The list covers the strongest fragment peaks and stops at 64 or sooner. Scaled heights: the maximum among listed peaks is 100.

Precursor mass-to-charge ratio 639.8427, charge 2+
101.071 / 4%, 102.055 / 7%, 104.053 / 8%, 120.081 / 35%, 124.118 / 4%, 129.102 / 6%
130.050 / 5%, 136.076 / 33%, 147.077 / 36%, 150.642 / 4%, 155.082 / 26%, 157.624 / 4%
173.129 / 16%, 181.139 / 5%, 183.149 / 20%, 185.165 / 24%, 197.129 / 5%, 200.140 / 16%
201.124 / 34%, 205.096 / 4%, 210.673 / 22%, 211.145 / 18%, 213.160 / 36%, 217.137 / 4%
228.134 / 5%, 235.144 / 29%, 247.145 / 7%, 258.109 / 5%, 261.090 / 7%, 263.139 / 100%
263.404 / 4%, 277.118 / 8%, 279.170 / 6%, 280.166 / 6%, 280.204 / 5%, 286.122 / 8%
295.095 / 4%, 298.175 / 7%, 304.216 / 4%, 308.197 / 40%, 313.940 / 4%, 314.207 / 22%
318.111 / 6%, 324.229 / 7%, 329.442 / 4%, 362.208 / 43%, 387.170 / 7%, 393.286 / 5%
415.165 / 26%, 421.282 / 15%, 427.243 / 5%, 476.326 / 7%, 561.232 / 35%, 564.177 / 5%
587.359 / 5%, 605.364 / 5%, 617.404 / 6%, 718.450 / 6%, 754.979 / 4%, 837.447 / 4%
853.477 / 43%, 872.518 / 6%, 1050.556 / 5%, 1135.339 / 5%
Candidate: LPPLPVTPGMEGA (confidence 0.99)
PTMs: none
Molecular formula: C58H95N13O17S
Calculated mass: 1277.6690 Da
Precursor mass error: +1.5 ppm
Cleavages seen: 7 of 12
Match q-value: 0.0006
Protein: Synaptic vesicle membrane protein VAT-1 homolog (VAT1, Q99536)
Position in protein: 103-115
Protein's organism: Homo sapiens
Measured neutral mass: 1277.671 Da
Specificity: one end was not made by the enzyme
Residues whose order the peaks leave open: L1-P2, P5-V6, P8-G9, M10-E11, G12-A13
Marked peaks:
- b3, 308.197
- y2, 147.077
- y6, 561.232
- int PGME, 415.165
- a2, 183.149
- b2, 211.145
- b4, 421.282
- Imm-M, 104.053
- int PGM, 286.122
- int PVT, 298.175
- int TPGM, 387.170
- Imm-E, 102.055
- b6, 617.404
- int PVT-H2O, 280.166
- b7, 718.450
- int GME, 318.111
- b9, 872.518
- a3, 280.204
- int PPLPVT, 605.364
- y3-H2O, 258.109
- a4, 393.286

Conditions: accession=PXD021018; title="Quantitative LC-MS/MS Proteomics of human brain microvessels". Source organism: Homo sapiens. Label-free quantitative proteomics of microvessels isolated from human brain samples to measure drug-metabolizing enzymes, transporters and other proteins for use in physiologically based pharmacokinetic models. The samples are individual donor brains. Sample details: material: brain microvessels; extract: tryptic peptides (FASP). The protein sample was treated with trypsin for digestion. Instrument used: Q Exactive HF. Fragmentation used: HCD.